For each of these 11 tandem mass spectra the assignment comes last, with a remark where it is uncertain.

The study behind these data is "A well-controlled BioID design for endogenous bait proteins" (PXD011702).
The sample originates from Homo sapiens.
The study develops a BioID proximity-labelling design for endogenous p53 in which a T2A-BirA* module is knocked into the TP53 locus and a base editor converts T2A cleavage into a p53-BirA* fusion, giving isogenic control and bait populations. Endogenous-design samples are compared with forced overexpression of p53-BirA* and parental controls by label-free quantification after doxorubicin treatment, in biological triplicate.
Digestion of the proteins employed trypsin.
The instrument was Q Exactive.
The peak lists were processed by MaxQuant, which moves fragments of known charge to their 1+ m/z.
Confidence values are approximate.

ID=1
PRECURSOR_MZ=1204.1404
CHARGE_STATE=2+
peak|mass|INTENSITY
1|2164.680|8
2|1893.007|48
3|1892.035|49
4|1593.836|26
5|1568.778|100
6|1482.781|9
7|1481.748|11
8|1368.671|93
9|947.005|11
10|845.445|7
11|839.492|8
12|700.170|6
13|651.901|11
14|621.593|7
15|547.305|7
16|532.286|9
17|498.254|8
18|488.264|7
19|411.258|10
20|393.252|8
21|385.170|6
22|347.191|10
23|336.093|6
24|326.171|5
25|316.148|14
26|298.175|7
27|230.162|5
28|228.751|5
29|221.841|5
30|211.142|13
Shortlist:
- SDLLSPLLSLGQYLW(+31.99)AASLAEK: 35%
Neutral mass: 2406.266 Da
Peak assignments: 347.19 (y(3)); 547.31 (y(5)); 1368.67 (y(12)); 1481.75 (y(13)); 1568.78 (y(14)); 1892.04 (y(17)); 316.15 (b(3)); 839.49 (b(8)); 498.25 (b(5)-H2O); 211.14 (int(PL)); 298.18 (int(LSP)); 411.26 (int(LLSP))

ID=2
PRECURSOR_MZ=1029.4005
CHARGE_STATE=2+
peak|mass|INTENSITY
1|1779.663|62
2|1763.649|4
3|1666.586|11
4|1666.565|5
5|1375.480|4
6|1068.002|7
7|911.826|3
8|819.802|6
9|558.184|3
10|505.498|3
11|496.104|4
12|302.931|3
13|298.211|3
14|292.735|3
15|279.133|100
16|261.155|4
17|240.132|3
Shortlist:
- MSCM(+15.99)DNKDGSCSVEYIPY: 30%
- M(+15.99)SCMDNKDGSCSVEYIPY: 25%
Same sequence; the site is what is uncertain.
Neutral mass: 2056.786 Da
Peak assignments under the best match: 279.13 (y(2)); 1666.59 (b(15)); 1779.66 (b(16))

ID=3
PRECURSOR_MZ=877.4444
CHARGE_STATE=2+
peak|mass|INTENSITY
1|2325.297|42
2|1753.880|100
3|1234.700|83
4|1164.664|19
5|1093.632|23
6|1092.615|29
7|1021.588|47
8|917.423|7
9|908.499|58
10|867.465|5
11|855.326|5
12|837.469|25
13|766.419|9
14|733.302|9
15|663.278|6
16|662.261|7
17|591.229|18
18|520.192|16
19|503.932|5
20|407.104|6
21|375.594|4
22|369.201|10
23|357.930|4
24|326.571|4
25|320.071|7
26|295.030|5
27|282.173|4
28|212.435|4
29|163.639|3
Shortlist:
- C(+119.00)PSIAAAIAAVNALHGR: 85%
Source protein: RNA-binding protein 39 (RBM39, Q14498) | Neutral mass: 1752.874 Da
Peak assignments: 369.20 (y(3)); 766.42 (y(7)); 837.47 (y(8)); 908.50 (y(9)); 1021.59 (y(10)); 1092.62 (y(11)); 1234.70 (y(13)); 320.07 (b(2)); 407.10 (b(3)); 520.19 (b(4)); 591.23 (b(5)); 662.26 (b(6)); 733.30 (b(7)); 917.42 (b(9)); 1753.88 (prec)

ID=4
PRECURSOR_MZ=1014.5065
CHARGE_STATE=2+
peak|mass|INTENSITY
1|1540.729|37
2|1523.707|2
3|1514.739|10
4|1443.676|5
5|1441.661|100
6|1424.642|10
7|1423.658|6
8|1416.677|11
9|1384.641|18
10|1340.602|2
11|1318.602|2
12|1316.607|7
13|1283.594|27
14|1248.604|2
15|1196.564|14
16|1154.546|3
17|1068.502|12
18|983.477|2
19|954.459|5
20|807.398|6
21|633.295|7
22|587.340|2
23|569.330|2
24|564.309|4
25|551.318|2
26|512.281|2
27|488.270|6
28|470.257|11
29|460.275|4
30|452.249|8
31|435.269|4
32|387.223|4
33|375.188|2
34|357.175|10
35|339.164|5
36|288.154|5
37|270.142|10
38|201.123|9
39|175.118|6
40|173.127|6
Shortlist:
- SLSSLVGTSQNFNEEFLR: 99%
Source protein: Dedicator of cytokinesis protein 7 (DOCK7, Q96N67) | Neutral mass: 2026.998 Da
Peak assignments: 175.12 (y(1)); 435.27 (y(3)); 564.31 (y(4)); 807.40 (y(6)); 954.46 (y(7)); 1068.50 (y(8)); 1196.56 (y(9)); 1283.59 (y(10)); 1384.64 (y(11)); 1441.66 (y(12)); 1540.73 (y(13)); 201.12 (b(2)); 288.15 (b(3)); 375.19 (b(4)); 488.27 (b(5)); 587.34 (b(6)); 633.30 (y(10)-H2O^2); 1423.66 (y(12)-H2O); 1424.64 (y(12)-NH3); 1523.71 (y(13)-NH3); 270.14 (b(3)-H2O); 357.18 (b(4)-H2O); 470.26 (b(5)-H2O); 569.33 (b(6)-H2O); 173.13 (a(2)); 460.28 (a(5)); 387.22 (int(SSLV))

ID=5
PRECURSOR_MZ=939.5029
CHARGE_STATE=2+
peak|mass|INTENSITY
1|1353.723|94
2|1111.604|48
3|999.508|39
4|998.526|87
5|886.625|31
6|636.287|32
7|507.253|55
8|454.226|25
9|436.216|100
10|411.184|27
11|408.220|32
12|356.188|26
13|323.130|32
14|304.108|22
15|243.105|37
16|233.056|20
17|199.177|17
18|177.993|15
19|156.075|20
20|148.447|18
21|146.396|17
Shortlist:
- EGPGLAELLANVASSILSH: 90%
Source protein: Vacuolar protein sorting-associated protein 51 homolog (VPS51, Q9UID3) | Neutral mass: 1876.991 Da
Peak assignments: 156.08 (y(1)); 243.11 (y(2)); 356.19 (y(3)); 998.53 (y(10)); 1111.60 (y(11)); 1353.72 (y(13)); 454.23 (b(5)); 323.13 (b(4)-H2O); 436.22 (b(5)-H2O); 507.25 (b(6)-H2O); 636.29 (b(7)-H2O)

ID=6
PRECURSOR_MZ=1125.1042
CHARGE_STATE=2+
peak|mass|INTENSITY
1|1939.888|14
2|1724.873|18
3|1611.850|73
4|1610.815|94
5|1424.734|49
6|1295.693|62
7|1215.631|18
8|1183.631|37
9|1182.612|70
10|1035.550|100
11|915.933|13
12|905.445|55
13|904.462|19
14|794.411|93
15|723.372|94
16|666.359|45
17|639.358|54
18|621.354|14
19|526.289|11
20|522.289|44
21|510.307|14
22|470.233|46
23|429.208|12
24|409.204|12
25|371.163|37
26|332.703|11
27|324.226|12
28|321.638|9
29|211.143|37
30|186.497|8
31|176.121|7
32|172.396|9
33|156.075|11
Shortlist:
- VSEPLLWELFLQAGPVVNTH: 99%
Source protein: Splicing factor 3B subunit 4 (SF3B4, Q15427) | Neutral mass: 2248.194 Da
Peak assignments: 156.08 (y(1)); 371.16 (y(3)); 470.23 (y(4)); 666.36 (y(6)); 723.37 (y(7)); 794.41 (y(8)); 1035.55 (y(10)); 1182.61 (y(11)); 1295.69 (y(12)); 1424.73 (y(13)); 1610.82 (y(14)); 526.29 (b(5)); 904.46 (y(9)-H2O); 905.45 (y(9)-NH3); 639.36 (y(12)-H2O^2); 621.35 (b(6)-H2O); 211.14 (int(PL)); 324.23 (int(PLL)); 429.21 (int(LWE)); 510.31 (int(PLLW))

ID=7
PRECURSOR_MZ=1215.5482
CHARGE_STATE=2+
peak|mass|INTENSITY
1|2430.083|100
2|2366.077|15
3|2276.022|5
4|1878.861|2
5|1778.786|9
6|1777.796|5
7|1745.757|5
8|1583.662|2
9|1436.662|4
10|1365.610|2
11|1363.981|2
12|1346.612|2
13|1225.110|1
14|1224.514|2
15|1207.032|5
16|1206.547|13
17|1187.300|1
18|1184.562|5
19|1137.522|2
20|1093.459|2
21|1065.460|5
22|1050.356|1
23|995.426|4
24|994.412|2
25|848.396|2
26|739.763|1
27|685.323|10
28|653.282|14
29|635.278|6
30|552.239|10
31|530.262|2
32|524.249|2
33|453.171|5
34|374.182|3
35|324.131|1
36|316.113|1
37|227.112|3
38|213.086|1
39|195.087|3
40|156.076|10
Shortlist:
- HGEEVTPEDVLSAAM(+15.99)YPDVFAH: 99%
Source protein: Pyruvate carboxylase, mitochondrial (PC, P11498) | Neutral mass: 2429.082 Da
Peak assignments: 156.08 (y(1)); 227.11 (y(2)); 374.18 (y(3)); 685.32 (y(6)); 848.40 (y(7)); 995.43 (y(8)); 1137.52 (y(10)); 1224.51 (y(11)); 1436.66 (y(13)); 1777.80 (y(16)); 1878.86 (y(17)); 195.09 (b(2)); 324.13 (b(3)); 453.17 (b(4)); 552.24 (b(5)); 653.28 (b(6)); 994.41 (b(9)); 1093.46 (b(10)); 1206.55 (b(11)); 1745.76 (b(16)); 635.28 (b(6)-H2O); 1346.61 (b(13)-H2O); 1207.03 (prec-NH3^2); 2430.08 (prec); 213.09 (int(PD)); 316.11 (int(GEE)); 530.26 (int(PDVFA)); 1778.79 (y(16) M+1)

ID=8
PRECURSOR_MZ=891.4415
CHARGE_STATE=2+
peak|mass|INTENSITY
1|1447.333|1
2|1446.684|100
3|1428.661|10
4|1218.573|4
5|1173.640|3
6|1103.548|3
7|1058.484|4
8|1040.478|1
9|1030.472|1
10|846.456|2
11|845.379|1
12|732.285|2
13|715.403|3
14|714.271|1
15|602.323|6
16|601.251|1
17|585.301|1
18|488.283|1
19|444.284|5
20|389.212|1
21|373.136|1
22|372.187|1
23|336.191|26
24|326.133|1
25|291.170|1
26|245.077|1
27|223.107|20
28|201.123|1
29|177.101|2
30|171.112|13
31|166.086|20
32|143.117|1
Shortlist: no reliable match
Neutral mass: 1780.868 Da

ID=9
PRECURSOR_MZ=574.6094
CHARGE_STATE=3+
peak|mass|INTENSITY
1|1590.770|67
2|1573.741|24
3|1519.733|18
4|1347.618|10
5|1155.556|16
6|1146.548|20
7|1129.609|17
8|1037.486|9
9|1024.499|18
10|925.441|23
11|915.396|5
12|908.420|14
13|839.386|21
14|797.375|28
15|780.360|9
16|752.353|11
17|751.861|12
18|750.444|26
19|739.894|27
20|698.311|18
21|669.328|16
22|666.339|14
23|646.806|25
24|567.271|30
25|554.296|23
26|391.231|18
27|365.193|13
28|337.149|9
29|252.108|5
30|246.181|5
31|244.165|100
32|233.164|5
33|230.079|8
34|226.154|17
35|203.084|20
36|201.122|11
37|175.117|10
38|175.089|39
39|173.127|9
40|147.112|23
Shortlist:
- MALNHMVQQDYFPK: 99%
Source protein: Ran GTPase-activating protein 1 (RANGAP1, P46060) | Neutral mass: 1720.806 Da
Peak assignments: 147.11 (y(1)); 244.17 (y(2)); 391.23 (y(3)); 554.30 (y(4)); 669.33 (y(5)); 1024.50 (y(8)); 1155.56 (y(9)); 646.81 (y(10)^2); 1519.73 (y(12)); 1590.77 (y(13)); 203.08 (b(2)); 567.27 (b(5)); 698.31 (b(6)); 797.38 (b(7)); 925.44 (b(8)); 226.15 (y(2)-H2O); 751.86 (y(12)-NH3^2); 1573.74 (y(13)-NH3); 780.36 (b(7)-NH3); 908.42 (b(8)-NH3); 175.09 (a(2)); 252.11 (int(NH)); 365.19 (int(LNH))

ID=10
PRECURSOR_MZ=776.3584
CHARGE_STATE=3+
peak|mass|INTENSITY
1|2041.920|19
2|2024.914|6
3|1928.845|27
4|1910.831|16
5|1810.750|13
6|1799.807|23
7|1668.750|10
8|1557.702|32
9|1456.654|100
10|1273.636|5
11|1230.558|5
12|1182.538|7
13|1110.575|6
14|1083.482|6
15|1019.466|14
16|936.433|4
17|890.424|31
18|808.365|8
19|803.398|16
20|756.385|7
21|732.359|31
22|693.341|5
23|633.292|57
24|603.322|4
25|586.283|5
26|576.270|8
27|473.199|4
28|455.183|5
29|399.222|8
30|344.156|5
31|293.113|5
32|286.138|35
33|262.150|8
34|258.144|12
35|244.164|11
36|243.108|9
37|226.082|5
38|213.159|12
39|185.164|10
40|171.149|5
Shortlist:
- DGLLENQTPEFFQDVC(+119.00)KPK: 90%
Source protein: Fatty acid synthase (FASN, P49327) | Neutral mass: 2326.053 Da
Peak assignments: 244.16 (y(2)); 693.34 (y(5)); 808.37 (y(6)); 1083.48 (y(8)); 1230.56 (y(9)); 1456.65 (y(11)); 1557.70 (y(12)); 1799.81 (y(14)); 1928.85 (y(15)); 2041.92 (y(16)); 286.14 (b(3)); 399.22 (b(4)); 1910.83 (y(15)-H2O); 2024.91 (y(16)-NH3); 258.14 (a(3)); 243.11 (int(NQ)); 344.16 (int(NQT)); 473.20 (int(ENQT))

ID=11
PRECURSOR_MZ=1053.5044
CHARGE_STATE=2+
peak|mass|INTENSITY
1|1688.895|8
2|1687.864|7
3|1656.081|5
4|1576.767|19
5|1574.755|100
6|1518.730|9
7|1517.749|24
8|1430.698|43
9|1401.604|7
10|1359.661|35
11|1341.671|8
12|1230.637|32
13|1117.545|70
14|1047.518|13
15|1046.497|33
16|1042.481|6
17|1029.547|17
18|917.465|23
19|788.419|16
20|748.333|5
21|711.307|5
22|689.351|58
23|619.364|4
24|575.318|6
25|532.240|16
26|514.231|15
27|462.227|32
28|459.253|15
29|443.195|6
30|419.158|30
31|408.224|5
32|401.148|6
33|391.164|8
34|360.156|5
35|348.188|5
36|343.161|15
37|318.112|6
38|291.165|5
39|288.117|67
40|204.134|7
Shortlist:
- TADMLGSAELAEEVNLNGSGK: 99%
Source protein: T-complex protein 1 subunit delta (CCT4, P50991) | Neutral mass: 2104.994 Da
Peak assignments: 204.13 (y(2)); 291.17 (y(3)); 348.19 (y(4)); 462.23 (y(5)); 575.32 (y(6)); 689.35 (y(7)); 788.42 (y(8)); 917.47 (y(9)); 1046.50 (y(10)); 1117.55 (y(11)); 1230.64 (y(12)); 1359.66 (y(13)); 1430.70 (y(14)); 1517.75 (y(15)); 1574.76 (y(16)); 1687.86 (y(17)); 288.12 (b(3)); 419.16 (b(4)); 532.24 (b(5)); 1341.67 (y(13)-H2O); 401.15 (b(4)-H2O); 514.23 (b(5)-H2O); 1042.48 (b(11)-H2O); 391.16 (a(4)); 318.11 (int(ADM)); 343.16 (int(EVN)); 360.16 (int(DML))